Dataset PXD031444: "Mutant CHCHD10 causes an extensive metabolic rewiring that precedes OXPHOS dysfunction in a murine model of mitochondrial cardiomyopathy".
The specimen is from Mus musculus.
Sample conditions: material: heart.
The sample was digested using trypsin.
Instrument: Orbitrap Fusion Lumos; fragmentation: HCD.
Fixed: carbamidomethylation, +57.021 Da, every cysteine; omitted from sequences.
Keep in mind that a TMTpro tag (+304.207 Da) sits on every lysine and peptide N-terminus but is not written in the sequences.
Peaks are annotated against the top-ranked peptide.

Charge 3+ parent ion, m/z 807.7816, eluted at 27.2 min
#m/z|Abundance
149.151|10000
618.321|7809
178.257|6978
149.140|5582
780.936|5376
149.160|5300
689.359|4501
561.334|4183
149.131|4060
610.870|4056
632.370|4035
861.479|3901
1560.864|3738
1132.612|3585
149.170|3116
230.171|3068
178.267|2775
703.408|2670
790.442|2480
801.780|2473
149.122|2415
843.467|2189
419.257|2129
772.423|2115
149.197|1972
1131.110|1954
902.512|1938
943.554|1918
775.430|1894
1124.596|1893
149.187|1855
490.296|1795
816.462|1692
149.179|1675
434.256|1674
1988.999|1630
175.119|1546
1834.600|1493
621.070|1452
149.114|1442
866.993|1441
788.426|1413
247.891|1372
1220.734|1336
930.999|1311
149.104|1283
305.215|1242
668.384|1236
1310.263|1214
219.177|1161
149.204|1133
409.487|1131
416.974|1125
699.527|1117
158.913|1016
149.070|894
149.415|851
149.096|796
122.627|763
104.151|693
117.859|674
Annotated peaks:
* 175.119 = y1 +R
* 618.321 = y6
* 689.359 = y7 +A
* 788.426 = y8 +V
* 1220.734 = y9 +K
* 610.870 = y9++
* 668.384 = y10++ +D
* 1560.864 = y13 +PGA
* 780.936 = y13++
* 816.462 = y14++ +A
* 930.999 = y17++ +AAS
* 419.257 = b1 +N
* 490.296 = b2 +A
* 561.334 = b3 +A
* 632.370 = b4 +A
* 703.408 = b5 +A
* 790.442 = b6 +S
* 861.479 = b7 +A
* 866.993 = b13++
* 902.512 = b14++ +A
* 772.423 = b6-H2O
* 843.467 = b7-H2O
* 801.780 = precursor-H2O+++
* 305.215 = whole tag
Shortlist:
1. NAAAASAPGADKVAPGTSTR (prob. 0.99)
Mods: only the fixed ones
Calculated mass: 2420.3269 Da
Error: -1.6 ppm
Bonds covered: 13 of 19
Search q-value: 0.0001
Observed mass: 2420.323 Da